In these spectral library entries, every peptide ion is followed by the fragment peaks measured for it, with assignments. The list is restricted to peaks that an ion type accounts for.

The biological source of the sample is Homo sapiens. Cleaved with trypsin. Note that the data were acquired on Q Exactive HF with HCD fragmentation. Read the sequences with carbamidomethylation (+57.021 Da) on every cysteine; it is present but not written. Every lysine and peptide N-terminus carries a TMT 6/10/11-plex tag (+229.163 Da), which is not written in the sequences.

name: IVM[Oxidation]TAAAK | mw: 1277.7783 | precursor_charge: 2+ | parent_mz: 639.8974
m/z Int. Annotation
230.170 100.0 intact tag
607.898 52.3 p-CH4SO++
343.254 39.0 b(1)+
315.259 31.0 a(1)+
414.328 29.7 a(2)+
589.387 20.2 y(4)+
376.276 19.7 y(1)+
872.540 19.5 y(7)-CH4SO+
773.472 19.3 y(6)-CH4SO+
442.323 16.4 b(2)+
447.313 14.7 y(2)+
690.435 10.8 y(5)+
768.481 10.5 b(6)-CH4SO+
697.445 10.0 b(5)-CH4SO+
518.350 9.7 y(3)+
525.360 7.8 b(3)-CH4SO+
626.407 6.9 b(4)-CH4SO+
839.520 3.8 b(7)-CH4SO+
673.409 2.5 y(5)-NH3+
589.359 2.0 b(3)+
761.444 1.9 b(5)+
Certainty: almost certain, 99%

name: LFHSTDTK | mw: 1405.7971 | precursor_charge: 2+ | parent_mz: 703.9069
m/z Int. Annotation
230.170 100.0 intact tag
477.323 49.3 y(2)+
343.254 47.5 b(1)+
315.259 28.8 a(1)+
490.323 28.5 b(2)+
780.430 26.1 y(5)+
110.072 22.0 imm. H
930.488 14.2 b(6)+
627.382 13.5 b(3)+
599.387 12.8 a(3)+
376.276 12.5 y(1)+
917.489 12.1 y(6)+
693.398 12.0 y(4)+
462.328 11.9 a(2)+
285.134 11.6 internal FH
1064.558 9.4 y(7)+
592.351 7.5 y(3)+
714.414 5.7 b(4)+
225.098 4.8 internal HS
257.140 3.9 internal FH-CO
762.420 3.6 y(5)-H2O+
441.173 2.7 internal HSTD
120.081 2.7 imm. F
686.419 2.6 a(4)+
694.900 2.5 p-H2O++
1046.547 2.3 y(7)-H2O+
372.167 2.1 internal FHS
899.478 1.9 y(6)-H2O+
459.313 1.7 y(2)-H2O+
459.248 1.7 y(6)++
Certainty: almost certain, 99%